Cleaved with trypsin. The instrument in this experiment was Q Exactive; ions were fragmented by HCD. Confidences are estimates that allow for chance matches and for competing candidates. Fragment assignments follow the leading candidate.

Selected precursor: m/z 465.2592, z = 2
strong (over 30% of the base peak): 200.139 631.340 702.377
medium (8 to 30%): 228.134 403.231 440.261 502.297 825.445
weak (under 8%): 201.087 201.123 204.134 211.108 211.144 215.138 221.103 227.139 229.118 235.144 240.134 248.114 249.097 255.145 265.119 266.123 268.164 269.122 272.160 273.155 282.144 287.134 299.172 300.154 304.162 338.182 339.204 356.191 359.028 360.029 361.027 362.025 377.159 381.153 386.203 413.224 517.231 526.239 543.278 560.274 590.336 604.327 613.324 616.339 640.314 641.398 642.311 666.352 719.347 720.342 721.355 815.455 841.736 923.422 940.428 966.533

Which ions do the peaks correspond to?
200.139 -> a2 | 201.087 -> int AE | 201.123 -> int EV-CO | 211.108 -> b2-NH3 | 228.134 -> b2 | 229.118 -> int EV | 282.144 -> b3-NH3 | 287.134 -> y2-NH3 | 299.172 -> b3 | 300.154 -> int AEV | 304.162 -> y2 | 386.203 -> y3-NH3 | 403.231 -> y3 | 502.297 -> y4 | 613.324 -> y5-H2O | 631.340 -> y5 | 702.377 -> y6 | 815.455 -> y7

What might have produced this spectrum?
NLAEVVER
Certainty: 99%